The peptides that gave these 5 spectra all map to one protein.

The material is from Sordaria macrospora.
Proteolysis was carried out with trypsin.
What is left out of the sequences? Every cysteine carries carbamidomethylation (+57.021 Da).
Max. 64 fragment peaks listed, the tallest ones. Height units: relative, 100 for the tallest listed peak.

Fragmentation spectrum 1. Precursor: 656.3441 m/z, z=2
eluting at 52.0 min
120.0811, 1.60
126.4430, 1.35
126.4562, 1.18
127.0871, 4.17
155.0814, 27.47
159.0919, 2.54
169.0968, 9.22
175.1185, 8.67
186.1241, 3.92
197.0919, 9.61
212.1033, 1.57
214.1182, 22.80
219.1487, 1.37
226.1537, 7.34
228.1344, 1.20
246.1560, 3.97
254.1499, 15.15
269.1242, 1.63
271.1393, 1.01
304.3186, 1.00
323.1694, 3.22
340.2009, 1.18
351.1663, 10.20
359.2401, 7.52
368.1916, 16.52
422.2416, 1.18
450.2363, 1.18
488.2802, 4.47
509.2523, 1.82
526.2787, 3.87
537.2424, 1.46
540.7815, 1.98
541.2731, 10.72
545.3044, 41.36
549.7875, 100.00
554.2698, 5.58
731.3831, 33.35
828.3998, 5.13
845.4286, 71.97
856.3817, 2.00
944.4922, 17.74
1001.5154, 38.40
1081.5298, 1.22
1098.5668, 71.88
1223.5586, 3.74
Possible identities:
1. VNPGVNWGELAR - 99%
Explained peaks:
175.1185	y1 +R
246.1560	y2 +A
359.2401	y3 +L
488.2802	y4 +E
545.3044	y5 +G
731.3831	y6 +W
845.4286	y7 +N
944.4922	y8 +V
1001.5154	y9 +G
1098.5668	y10 +P
549.7875	y10++
214.1182	b2 +VN
368.1916	b4 +PG
828.3998	y7-NH3
540.7815	y10-H2O++
541.2731	y10-NH3++
197.0919	b2-NH3
351.1663	b4-NH3
450.2363	b5-NH3
186.1241	a2
127.0871	internal PG-CO
155.0814	internal PG
212.1033	internal NP
254.1499	internal PGV
269.1242	internal NPG
271.1393	internal GVN
554.2698	internal PGVNW
159.0919	W immonium

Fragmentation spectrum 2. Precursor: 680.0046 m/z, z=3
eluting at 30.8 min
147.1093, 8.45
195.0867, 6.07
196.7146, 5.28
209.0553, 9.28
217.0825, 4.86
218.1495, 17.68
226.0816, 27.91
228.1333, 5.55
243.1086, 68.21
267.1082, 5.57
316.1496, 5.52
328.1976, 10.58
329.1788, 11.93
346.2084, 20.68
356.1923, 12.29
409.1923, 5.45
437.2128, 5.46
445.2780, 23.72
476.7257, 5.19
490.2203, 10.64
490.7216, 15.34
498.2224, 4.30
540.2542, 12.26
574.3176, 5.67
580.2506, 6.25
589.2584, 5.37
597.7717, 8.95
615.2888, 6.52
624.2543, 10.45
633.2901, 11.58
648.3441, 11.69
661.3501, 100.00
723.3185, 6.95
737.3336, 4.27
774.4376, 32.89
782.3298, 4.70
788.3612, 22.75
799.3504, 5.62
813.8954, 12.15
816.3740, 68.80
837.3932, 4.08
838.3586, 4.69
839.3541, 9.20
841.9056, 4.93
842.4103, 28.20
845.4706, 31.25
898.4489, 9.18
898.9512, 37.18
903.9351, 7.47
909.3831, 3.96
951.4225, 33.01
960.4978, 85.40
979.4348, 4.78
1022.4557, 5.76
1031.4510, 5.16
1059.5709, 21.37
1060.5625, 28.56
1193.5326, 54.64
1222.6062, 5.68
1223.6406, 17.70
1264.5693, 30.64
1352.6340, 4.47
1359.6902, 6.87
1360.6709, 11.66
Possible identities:
1. NQIGHEHYVDAISEVQAK - 99%
Explained peaks:
218.1495	y2 +AK
346.2084	y3 +Q
445.2780	y4 +V
574.3176	y5 +E
661.3501	y6 +S
774.4376	y7 +I
845.4706	y8 +A
960.4978	y9 +D
1059.5709	y10 +V
1359.6902	y12 +HY
841.9056	y15++ +GHE
898.4489	y16++ +I
243.1086	b2 +NQ
356.1923	b3 +I
816.3740	b7
979.4348	b8 +Y
490.2203	b8++
1193.5326	b10 +VD
1264.5693	b11 +A
329.1788	y3-NH3
226.0816	b2-NH3
799.3504	b7-NH3
788.3612	b14-H2O++
328.1976	a3
195.0867	internal GH
217.0825	internal SE
228.1333	internal VQ
267.1082	internal HE
316.1496	internal SEV
437.2128	internal IGHE

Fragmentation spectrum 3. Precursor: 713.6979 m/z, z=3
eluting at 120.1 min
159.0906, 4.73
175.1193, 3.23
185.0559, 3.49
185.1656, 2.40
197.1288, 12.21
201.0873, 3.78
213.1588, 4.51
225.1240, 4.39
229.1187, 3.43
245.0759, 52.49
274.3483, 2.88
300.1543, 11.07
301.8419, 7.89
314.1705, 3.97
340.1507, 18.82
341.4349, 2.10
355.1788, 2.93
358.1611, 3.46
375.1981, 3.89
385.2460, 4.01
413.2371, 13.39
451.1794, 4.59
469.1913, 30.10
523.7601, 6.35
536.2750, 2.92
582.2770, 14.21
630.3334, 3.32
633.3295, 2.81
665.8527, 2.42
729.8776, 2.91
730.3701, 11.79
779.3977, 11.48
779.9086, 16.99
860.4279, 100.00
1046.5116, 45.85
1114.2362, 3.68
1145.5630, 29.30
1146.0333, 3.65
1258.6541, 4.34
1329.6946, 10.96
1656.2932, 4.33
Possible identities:
1. [Gln->pyro-Glu]-QIDELVEAIVWPMKEAER - 99%
Explained peaks:
175.1193	y1 +R
375.1981	y3 +AE
860.4279	y7
1046.5116	y8 +W
523.7601	y8++
1145.5630	y9 +V
1258.6541	y10 +I
1329.6946	y11 +A
729.8776	y12++ +E
779.3977	y13++ +V
225.1240	b2 +[Gln->pyro-Glu]-QI
340.1507	b3 +D
469.1913	b4 +E
582.2770	b5 +L
451.1794	b4-H2O
197.1288	a2
185.1656	internal LV-CO
201.0873	internal EA
213.1588	internal LV
229.1187	internal ID
245.0759	internal DE
300.1543	internal VEA
314.1705	internal EAI
358.1611	internal IDE
413.2371	internal LVEA
159.0906	W immonium

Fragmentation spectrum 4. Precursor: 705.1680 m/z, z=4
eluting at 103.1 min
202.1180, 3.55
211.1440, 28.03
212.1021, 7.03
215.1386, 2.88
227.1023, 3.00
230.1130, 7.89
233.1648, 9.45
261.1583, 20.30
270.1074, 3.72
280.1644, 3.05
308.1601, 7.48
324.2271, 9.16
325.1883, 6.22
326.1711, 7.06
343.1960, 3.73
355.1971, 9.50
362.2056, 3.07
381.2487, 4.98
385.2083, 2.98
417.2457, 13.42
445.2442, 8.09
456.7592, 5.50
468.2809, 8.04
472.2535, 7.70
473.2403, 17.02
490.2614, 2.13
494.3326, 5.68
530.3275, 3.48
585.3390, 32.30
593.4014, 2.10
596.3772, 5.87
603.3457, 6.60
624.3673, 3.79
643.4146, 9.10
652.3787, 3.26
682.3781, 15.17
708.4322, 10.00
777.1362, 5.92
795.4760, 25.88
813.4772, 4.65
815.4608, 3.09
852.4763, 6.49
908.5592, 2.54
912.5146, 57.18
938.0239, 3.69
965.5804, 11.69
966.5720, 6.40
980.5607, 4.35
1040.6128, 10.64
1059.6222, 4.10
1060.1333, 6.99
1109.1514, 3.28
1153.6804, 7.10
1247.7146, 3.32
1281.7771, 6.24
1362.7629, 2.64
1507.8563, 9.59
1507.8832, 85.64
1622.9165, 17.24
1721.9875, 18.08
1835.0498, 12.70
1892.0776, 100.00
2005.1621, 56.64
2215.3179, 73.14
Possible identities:
1. QTIFLPLIGLVDPEKLKPGDLIGVNK - 99%
Explained peaks:
261.1583	y2 +NK
417.2457	y4 +GV
530.3275	y5 +I
643.4146	y6 +L
815.4608	y8 +GD
912.5146	y9 +P
456.7592	y9++
1040.6128	y10 +K
1153.6804	y11 +L
1281.7771	y12 +K
1507.8832	y14 +PE
1622.9165	y15 +D
1721.9875	y16 +V
1835.0498	y17 +L
1892.0776	y18 +G
2005.1621	y19 +I
1059.6222	y20++ +L
2215.3179	y21 +P
230.1130	b2 +QT
343.1960	b3 +I
490.2614	b4 +F
603.3457	b5 +L
813.4772	b7 +PL
852.4763	y16-H2O++
938.0239	y18-NH3++
212.1021	b2-H2O
325.1883	b3-H2O
326.1711	b3-NH3
472.2535	b4-H2O
473.2403	b4-NH3
585.3390	b5-H2O
795.4760	b7-H2O
908.5592	b8-H2O
965.5804	b9-H2O
966.5720	b9-NH3
202.1180	a2
211.1440	internal LP
215.1386	internal TI
227.1023	internal PE
270.1074	internal PGD
324.2271	internal LPL
355.1971	internal PEK
362.2056	internal TIF
381.2487	internal PLIG
385.2083	internal GLVD
468.2809	internal PEKL
494.3326	internal PLIGL
593.4014	internal PLIGLV
596.3772	internal PEKLK
1060.1333	y20++ iso1

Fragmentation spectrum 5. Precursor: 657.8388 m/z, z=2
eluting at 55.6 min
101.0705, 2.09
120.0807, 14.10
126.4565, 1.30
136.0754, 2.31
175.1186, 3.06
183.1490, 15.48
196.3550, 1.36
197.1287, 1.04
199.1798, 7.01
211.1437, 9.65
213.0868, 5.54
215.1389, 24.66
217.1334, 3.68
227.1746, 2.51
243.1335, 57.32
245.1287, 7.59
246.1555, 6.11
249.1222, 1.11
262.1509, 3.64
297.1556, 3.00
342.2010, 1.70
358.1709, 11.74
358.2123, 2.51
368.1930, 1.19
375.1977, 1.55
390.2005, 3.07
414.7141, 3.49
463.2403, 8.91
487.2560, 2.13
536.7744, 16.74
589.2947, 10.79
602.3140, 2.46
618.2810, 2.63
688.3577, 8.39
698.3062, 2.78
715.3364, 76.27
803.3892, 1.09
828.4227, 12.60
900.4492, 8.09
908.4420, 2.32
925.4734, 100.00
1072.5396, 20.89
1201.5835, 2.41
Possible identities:
1. IEFPLPNEEAR - 99%
Explained peaks:
175.1186	y1 +R
246.1555	y2 +A
375.1977	y3 +E
618.2810	y5 +NE
715.3364	y6 +P
358.1709	y6++
828.4227	y7 +L
414.7141	y7++
925.4734	y8 +P
463.2403	y8++
1072.5396	y9 +F
536.7744	y9++
1201.5835	y10 +E
243.1335	b2 +IE
390.2005	b3 +F
487.2560	b4 +P
698.3062	y6-NH3
908.4420	y8-NH3
215.1389	a2
183.1490	internal PL-CO
211.1437	internal PL
217.1334	internal FP-CO
245.1287	internal FP
358.2123	internal FPL
120.0807	F immonium

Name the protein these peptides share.
26S proteasome regulatory subunit 6A (SMACR_07333, A0A8S8ZH55).

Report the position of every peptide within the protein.
QTIFLPLIGLVDPEKLKPGDLIGVNK (151-176), QIDELVEAIVWPMKEAER (215-232), IEFPLPNEEAR (373-383), VNPGVNWGELAR (396-407), NQIGHEHYVDAISEVQAK (434-451).

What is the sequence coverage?
Of the 460 residues in the protein, the peptides cover 85, or 18%.